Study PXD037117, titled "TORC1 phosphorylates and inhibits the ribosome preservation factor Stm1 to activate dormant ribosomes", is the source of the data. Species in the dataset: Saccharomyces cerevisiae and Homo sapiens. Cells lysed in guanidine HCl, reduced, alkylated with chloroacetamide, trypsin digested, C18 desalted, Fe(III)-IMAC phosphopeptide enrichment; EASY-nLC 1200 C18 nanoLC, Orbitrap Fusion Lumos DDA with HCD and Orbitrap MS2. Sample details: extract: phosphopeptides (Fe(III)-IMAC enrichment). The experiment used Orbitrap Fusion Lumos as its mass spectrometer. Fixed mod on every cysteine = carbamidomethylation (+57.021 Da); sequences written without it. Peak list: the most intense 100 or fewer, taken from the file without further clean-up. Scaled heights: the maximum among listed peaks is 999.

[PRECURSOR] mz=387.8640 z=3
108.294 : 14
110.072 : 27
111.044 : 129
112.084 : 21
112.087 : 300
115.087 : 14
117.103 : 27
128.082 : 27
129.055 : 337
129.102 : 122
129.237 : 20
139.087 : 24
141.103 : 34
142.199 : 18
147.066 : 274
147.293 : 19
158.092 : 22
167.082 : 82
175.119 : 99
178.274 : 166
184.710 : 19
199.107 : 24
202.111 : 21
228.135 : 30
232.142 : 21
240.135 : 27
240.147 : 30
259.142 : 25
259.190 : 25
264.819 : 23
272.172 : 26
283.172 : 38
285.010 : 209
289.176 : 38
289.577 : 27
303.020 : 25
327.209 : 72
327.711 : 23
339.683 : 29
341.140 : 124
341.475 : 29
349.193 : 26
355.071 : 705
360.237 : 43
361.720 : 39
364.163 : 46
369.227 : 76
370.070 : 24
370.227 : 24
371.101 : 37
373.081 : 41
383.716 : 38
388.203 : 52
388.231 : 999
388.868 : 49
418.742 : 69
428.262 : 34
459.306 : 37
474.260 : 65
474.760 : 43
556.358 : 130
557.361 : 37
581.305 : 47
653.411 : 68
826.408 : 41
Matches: no peptide assigned
Measured neutral mass: 1160.570 Da